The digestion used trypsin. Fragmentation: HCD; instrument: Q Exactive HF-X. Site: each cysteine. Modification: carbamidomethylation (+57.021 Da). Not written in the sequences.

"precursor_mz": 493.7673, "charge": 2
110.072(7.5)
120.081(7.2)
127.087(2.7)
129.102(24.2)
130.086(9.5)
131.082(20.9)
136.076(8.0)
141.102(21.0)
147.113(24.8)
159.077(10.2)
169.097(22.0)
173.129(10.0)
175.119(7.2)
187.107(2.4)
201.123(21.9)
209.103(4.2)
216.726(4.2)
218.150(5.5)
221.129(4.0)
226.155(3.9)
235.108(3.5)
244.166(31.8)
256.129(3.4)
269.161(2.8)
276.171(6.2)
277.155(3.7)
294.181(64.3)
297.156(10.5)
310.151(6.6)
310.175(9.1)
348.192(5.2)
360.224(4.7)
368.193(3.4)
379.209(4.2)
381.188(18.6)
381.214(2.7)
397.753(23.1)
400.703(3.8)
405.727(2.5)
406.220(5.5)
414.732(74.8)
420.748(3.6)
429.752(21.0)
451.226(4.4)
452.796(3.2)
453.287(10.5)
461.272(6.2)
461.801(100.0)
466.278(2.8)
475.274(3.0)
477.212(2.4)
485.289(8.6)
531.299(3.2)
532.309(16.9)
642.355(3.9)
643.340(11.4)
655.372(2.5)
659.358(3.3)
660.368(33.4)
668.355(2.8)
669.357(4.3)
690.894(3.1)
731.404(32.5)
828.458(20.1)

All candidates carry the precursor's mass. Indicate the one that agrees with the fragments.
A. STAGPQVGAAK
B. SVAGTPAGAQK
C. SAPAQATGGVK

SAPAQATGGVK, listed as C. Count the b and y ions that match: 2 for A, 2 for B and 10 for C.

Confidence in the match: 0.99
Matched peaks: 129.102 = y1-H2O, 130.086 = y1-NH3, 131.082 = a2, 147.113 = y1, 159.077 = b2, 256.129 = b3, 297.156 = PAQ internal, 360.224 = y4, 368.193 = APAQ internal, 405.727 = y9-H2O++, 406.220 = y9-NH3++, 414.732 = y9++, 461.272 = y5, 532.309 = y6, 642.355 = y7-H2O, 643.340 = y7-NH3, 660.368 = y7, 731.404 = y8, 828.458 = y9